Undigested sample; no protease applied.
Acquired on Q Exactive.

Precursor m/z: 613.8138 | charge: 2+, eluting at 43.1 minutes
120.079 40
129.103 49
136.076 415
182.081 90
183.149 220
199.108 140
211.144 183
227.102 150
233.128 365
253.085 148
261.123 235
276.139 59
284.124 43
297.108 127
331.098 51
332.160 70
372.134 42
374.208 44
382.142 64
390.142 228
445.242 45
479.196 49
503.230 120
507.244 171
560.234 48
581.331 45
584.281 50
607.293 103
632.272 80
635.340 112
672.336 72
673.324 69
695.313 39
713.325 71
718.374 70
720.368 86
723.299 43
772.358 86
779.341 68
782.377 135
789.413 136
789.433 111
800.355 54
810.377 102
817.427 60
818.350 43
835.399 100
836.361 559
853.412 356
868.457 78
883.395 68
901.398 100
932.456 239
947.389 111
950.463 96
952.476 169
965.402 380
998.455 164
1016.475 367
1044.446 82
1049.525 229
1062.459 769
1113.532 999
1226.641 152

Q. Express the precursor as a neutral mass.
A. Applying (m/z − 1.00728) × 2 yields 1225.613 Da.

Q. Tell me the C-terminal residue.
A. Y, tyrosine.

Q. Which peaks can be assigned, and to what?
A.
y1 182.081
y2 297.108
y4 507.244
y5 635.340
y6 782.377
y7 853.412
y8 1016.475
y9 1113.532
b2 211.144
b3 374.208
b4 445.242
b6 720.368
b7 817.427
y6-CH4SO 718.374
y7-CH4SO 789.413
y7-H2O 835.399
y8-CH4SO 952.476
y9-CH4SO 1049.525
a2 183.149
a7 789.433
internal-PYA 332.160
internal-YAM(ox) 382.142
internal-PYAM(ox) 479.196
internal-PYAM(ox)K 607.293
Imm-Y 136.076

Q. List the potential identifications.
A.
  LPYAM(ox)KPIDY (prob. 99%)
Further peaks fit a co-eluting peptide: YPEGFEIHSM(ox) (2+, m/z 613.27): y2 253.085, b2 261.123, y3 390.142, y4 503.230, y5 632.272, b6 723.299, y6 779.341, y7 836.361, y8 965.402, y9 1062.459